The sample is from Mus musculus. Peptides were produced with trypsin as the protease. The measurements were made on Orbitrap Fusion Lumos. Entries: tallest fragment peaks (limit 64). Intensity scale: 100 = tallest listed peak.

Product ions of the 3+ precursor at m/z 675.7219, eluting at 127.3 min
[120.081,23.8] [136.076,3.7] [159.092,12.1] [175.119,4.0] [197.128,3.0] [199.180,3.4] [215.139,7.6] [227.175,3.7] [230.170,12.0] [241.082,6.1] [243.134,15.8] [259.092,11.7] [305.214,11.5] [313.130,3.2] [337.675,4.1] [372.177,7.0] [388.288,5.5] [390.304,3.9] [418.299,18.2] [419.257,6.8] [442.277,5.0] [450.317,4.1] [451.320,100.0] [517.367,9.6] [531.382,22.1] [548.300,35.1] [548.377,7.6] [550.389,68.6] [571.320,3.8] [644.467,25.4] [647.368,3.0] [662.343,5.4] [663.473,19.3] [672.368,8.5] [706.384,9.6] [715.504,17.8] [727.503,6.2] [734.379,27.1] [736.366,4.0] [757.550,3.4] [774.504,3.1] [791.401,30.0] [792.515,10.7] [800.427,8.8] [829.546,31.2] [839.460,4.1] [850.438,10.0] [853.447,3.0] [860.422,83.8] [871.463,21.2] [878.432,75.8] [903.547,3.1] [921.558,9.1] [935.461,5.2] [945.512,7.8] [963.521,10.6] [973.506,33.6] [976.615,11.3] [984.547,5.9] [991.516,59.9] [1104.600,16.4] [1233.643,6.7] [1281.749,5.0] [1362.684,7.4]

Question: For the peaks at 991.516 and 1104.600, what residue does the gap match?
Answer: Taking the difference yields 113.084, in agreement with leucine or isoleucine (L/I), residue mass 113.084.

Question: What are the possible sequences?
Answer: (+304.21)-NEWGSLLEELVK(+304.21) - secure, 99%

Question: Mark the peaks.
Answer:
159.092  imm. W
199.180  int(LL-CO)
215.139  int(LE-CO)
227.175  int(LL)
241.082  int(EE-H2O)
243.134  int(LE)
259.092  int(EE)
305.214  whole tag
372.177  int(LEE)
419.257  b1
451.320  y1
548.300  b2
550.389  y2
663.473  y3
706.384  a3
734.379  b3
774.504  y4-H2O
791.401  b4
792.515  y4
850.438  a5
860.422  b5-H2O
878.432  b5
903.547  y5-H2O
921.558  y5
963.521  a6
973.506  b6-H2O
991.516  b6
1104.600  b7
1233.643  b8
1362.684  b9

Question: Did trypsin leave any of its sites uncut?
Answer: No.

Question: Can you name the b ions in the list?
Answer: b1, b2, b3, b4, b5, b6, b7, b8 and b9.

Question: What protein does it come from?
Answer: ATP-dependent 6-phosphofructokinase, liver type (Pfkl, P12382), residues 130 to 141.

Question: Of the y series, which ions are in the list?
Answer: y1, y2, y3, y4 and y5.